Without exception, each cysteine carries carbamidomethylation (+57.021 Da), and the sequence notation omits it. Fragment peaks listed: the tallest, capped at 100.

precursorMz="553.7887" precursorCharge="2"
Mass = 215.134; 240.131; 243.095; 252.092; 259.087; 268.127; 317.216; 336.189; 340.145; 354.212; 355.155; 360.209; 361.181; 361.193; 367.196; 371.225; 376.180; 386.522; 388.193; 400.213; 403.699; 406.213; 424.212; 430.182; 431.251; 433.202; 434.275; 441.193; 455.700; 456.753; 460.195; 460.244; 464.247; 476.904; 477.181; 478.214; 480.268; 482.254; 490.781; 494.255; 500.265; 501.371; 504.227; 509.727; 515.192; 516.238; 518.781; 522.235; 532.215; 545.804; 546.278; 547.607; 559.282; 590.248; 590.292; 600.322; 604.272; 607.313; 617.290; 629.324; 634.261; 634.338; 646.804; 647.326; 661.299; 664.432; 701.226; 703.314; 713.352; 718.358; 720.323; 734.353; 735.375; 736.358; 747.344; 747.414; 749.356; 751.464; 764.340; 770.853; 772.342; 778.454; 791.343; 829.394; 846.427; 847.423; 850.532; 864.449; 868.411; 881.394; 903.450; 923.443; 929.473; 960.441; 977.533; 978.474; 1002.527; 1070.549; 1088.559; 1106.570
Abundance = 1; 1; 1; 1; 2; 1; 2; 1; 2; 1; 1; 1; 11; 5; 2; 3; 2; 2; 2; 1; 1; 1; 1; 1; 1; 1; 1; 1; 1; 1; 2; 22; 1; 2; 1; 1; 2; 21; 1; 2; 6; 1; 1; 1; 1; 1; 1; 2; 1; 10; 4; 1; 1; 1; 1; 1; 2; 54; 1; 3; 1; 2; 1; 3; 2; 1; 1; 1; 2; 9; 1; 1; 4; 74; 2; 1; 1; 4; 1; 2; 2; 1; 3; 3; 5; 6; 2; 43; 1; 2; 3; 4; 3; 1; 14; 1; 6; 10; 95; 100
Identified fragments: 361.181 = y3 | 460.244 = y4 | 607.313 = y5 | 736.358 = y6 | 864.449 = y7 | 977.533 = y8 | 371.225 = b3 | 500.265 = b4 | 647.326 = b5 | 590.292 = y5-NH3 | 846.427 = y7-H2O | 847.423 = y7-NH3 | 424.212 = y7-NH3^2 | 480.268 = y8-H2O^2 | 482.254 = b4-H2O | 629.324 = b5-H2O | 400.213 = b7-H2O^2 | 215.134 = a2 | 1106.570 = precursor | 376.180 = internal EFV | 433.202 = internal FVAD
Rank 1: ELKEFVADR
Match confidence: 99%
Other possibilities: nothing close
Molecular formula: C49H79N13O16 | Theoretical neutral mass: 1105.5768 Da | Error: -12.6 ppm | Intensity explained: 59% | Backbone bonds with an ion: 6 of 8 | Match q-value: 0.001

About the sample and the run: Digestion was done with trypsin.